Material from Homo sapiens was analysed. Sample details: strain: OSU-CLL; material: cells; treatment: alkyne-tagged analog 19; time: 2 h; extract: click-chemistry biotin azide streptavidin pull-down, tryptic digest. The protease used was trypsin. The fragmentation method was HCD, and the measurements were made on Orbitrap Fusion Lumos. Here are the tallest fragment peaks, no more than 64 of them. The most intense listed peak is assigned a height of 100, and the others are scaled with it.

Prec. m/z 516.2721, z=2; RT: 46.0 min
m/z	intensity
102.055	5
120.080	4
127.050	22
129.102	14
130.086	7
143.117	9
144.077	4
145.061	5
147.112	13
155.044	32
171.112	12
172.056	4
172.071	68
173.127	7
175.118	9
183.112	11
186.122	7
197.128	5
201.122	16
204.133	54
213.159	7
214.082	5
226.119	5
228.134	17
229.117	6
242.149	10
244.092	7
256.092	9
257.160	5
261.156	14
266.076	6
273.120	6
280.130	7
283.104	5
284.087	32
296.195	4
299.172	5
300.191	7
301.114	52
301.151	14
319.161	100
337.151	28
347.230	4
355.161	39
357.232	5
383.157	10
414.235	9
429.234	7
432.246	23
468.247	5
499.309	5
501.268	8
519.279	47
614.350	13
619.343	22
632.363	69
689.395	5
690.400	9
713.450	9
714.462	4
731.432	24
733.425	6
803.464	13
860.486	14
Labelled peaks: y(3)+ at 319.161, y(6)+ at 632.363, b(2)+ at 172.071, y(2)+ at 204.133, b(3)+ at 301.114, y(5)+ at 519.279, b(3)-NH3+ at 284.087, b(2)-NH3+ at 155.044, y(7)+ at 731.432, y(4)+ at 432.246, int. LS at 201.122, y(3)-H2O+ at 301.151, y(8)+ at 860.486, y(1)-H2O+ at 129.102, y(1)+ at 147.112, y(6)-H2O+ at 614.350, int. LS-H2O at 183.112, b(4)-NH3+ at 383.157, y(4)-H2O+ at 414.235, y(5)-H2O+ at 501.268, int. VL at 213.159, int. EVLS at 429.234, int. LS-CO at 173.127, y(1)-NH3+ at 130.086, int. NE at 244.092, int. VLS at 300.191, y(2)-H2O+ at 186.122, int. EV at 229.117, a(3)+ at 273.120, b(3)-H2O+ at 283.104, imm(E) at 102.055, a(2)+ at 144.077
Candidate peptides:
1. GNEVLSIN(deam)GK - very strong
Mods: deamidation on N8 | Chemical formula: C43H74N12O17 | Cleavages seen: 8 of 9 | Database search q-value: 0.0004 | Species: Homo sapiens | Precursor neutral mass: 1030.530 Da